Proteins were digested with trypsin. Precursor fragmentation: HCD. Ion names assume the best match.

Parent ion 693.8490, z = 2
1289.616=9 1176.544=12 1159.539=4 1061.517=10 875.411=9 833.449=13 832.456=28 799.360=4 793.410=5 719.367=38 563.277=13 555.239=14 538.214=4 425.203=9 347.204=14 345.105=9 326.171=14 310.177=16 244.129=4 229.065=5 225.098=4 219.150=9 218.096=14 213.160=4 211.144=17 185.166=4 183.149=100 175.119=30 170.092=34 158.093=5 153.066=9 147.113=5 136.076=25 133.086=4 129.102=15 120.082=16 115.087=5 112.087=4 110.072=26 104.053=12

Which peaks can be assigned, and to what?
y1 +R = 175.119, y3 +AT = 347.204, y5 +SE = 563.277, y7 +GV = 719.367, y8 +I = 832.456, y10 +ND = 1061.517, y11 +D = 1176.544, y12 +L = 1289.616, b2 +PL = 211.144, b3 +D = 326.171, b5 +ND = 555.239, y1-NH3 = 158.093, b5-NH3 = 538.214, a2 = 183.149, GVS internal = 244.129, DND internal = 345.105, imm(R-NH3) = 112.087

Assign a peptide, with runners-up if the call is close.
  PLDNDIGVSEATR: very strong